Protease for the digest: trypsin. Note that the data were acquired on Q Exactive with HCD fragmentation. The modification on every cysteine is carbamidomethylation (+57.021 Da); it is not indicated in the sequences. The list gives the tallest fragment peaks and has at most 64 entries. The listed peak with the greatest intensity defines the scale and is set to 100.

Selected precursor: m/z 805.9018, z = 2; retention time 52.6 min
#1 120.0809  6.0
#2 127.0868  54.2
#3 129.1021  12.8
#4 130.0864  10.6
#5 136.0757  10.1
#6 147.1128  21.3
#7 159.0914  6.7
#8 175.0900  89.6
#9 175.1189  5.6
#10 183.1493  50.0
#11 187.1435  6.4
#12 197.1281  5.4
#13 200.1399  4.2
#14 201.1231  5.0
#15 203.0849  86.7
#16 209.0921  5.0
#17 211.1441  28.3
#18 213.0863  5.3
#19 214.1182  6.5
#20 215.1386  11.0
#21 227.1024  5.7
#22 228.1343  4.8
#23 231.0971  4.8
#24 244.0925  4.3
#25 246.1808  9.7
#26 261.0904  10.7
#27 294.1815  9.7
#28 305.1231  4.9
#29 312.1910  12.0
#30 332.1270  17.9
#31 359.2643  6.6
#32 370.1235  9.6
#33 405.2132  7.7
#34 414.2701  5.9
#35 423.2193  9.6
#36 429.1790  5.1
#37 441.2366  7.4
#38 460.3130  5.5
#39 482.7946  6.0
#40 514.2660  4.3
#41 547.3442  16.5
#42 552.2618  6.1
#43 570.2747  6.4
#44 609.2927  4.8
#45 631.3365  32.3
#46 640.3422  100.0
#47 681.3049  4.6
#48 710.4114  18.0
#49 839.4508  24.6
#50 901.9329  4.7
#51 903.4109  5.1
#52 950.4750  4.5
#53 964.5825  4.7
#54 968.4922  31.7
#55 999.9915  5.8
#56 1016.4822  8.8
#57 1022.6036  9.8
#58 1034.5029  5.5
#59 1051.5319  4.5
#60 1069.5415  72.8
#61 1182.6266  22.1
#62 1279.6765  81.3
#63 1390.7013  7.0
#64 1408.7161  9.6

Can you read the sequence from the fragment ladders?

Given a precursor m/z of 805.9018 and a charge of 2+, the neutral mass equals 1609.789 Da.

y series (read from the C-terminus; start 19.018, water plus a proton):
y1 147.1128: +128.0950 = K
y2 246.1808: +99.0680 = V
y3 359.2643: +113.0835 = L/I
y4 460.3130: +101.0487 = T
y5 547.3442: +87.0312 = S
y6 710.4114: +163.0672 = Y
y7 839.4508: +129.0394 = E
y8 968.4922: +129.0414 = E
y9 1069.5415: +101.0493 = T
y10 1182.6266: +113.0851 = L/I
y11 1279.6765: +97.0499 = P
y12 1408.7161: +129.0396 = E
Spacing between the final y ion and MH+: 202.08 = a gap that could be A + M, or T + T

With a proton (1.007) as the starting point, the b ladder from the N-terminus reads:
b2 203.0849: +202.0776 = a gap that could be A + M, or D + S, or T + T
b3 332.1270: +129.0421 = E
b4 429.1790: +97.0520 = P

Partial sequence: {202.0776}EPLTEEYSTLVK. I and L are not distinguished.

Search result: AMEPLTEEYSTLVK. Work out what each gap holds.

202.0776 Da is AM, whose residues add up to 202.078.
Peptide mass: 1609.791 Da (calculated).

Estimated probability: 0.99
Interpreted peaks:
ion	m/z
y1-H2O	129.10
y1-NH3	130.09
immonium Y	136.08
y1	147.11
a2	175.09
internal-PL-CO	183.15
internal-LT-CO	187.14
internal-LT-H2O	197.13
b2	203.08
internal-EP-H2O	209.09
internal-PL	211.14
internal-TE-H2O	213.09
internal-LT	215.14
internal-EP	227.10
internal-TE	231.10
y2	246.18
internal-ME	261.09
internal-PLT-H2O	294.18
internal-PLT	312.19
b3	332.13
y3	359.26
b4	429.18
internal-EPLT	441.24
y4	460.31
y5	547.34
internal-PLTEE	570.27
y11-H2O(2+)	631.34
y11(2+)	640.34
y6	710.41
y7	839.45
y8-H2O	950.48
y8	968.49
y9-H2O	1051.53
y9	1069.54
y10	1182.63
y11	1279.68
y12-H2O	1390.70
y12	1408.72